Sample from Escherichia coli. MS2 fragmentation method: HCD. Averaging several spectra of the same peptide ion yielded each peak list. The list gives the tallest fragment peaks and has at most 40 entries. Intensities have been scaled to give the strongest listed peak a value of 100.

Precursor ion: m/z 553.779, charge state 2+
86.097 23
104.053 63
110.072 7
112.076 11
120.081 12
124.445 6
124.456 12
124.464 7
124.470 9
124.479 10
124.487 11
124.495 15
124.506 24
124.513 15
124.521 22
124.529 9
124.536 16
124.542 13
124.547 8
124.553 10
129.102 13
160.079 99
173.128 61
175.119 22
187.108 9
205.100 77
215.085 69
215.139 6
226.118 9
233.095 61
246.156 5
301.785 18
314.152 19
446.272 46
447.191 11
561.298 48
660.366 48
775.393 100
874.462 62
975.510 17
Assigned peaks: 86.10 [imm(L/I)] | 104.05 [imm(M)] | 175.12 [y1] | 205.10 [a2] | 215.09 [b2-H2O] | 233.10 [b2] | 246.16 [y2] | 314.15 [b3-H2O] | 446.27 [y4] | 447.19 [b4] | 561.30 [y5] | 660.37 [y6] | 775.39 [y7] | 874.46 [y8] | 975.51 [y9]
Suggested sequence: MTVDVDSLAR (high)
Modifications: none
Molecular formula: C45H79N13O17S
Theoretical neutral mass: 1105.5438 Da
Matched intensity: 61%
Bonds covered: 8 of 9
Stretches of unproven order: S7-L8